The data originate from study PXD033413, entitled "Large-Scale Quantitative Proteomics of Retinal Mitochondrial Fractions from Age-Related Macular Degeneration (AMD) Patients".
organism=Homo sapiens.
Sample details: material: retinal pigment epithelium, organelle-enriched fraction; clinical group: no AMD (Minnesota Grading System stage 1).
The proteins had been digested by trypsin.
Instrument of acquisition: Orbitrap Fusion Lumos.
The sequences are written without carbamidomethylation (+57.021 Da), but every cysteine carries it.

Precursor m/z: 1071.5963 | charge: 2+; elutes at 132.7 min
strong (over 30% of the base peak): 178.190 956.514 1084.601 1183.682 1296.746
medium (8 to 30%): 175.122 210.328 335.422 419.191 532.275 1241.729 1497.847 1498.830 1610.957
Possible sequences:
  AFEALLSNIVKPVASDIQAR [90%]
PTMs: none | Precursor error: -3.0 ppm | Intensity explained: 71% | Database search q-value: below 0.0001 | From protein: Fibronectin type-III domain-containing protein 3A (FNDC3A, Q9Y2H6) | Residues: 261-280 | Species: Homo sapiens | Precursor neutral mass: 2141.178 Da
Peaks accounted for: 956.514 is y9+, 1183.682 is y11+, 1084.601 is y10+, 1296.746 is y12+, 532.275 is b5+, 419.191 is b4+, 1497.847 is y14+, 175.122 is y1+